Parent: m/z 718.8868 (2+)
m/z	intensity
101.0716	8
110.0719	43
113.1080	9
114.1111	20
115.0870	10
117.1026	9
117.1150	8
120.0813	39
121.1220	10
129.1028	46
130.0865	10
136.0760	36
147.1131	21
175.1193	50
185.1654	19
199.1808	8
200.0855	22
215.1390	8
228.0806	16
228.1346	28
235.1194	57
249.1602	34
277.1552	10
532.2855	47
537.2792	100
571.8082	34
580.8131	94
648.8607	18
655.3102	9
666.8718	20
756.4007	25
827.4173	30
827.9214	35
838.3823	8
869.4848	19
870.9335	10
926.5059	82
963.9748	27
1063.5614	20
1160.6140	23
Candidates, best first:
  YLPHGLGEGQPLR (confidence 0.99)
Mods: none | Formula: C65H101N19O18 | Calculated mass: 1435.7572 Da | Intensity explained: 54%
Matched peaks:
imm. Q 101.0716
imm. H 110.0719
imm. Y 136.0760
y1 175.1193
int GLG 228.1346
int PH 235.1194
a2 249.1602
b2 277.1552
y10(2+) 532.2855
y11-18(2+) 571.8082
y11(2+) 580.8131
y7 756.4007
y8 869.4848
y9 926.5059
y10 1063.5614
y11 1160.6140

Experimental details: Biological source: Homo sapiens. The proteins underwent trypsin digestion. Fragmentation | HCD.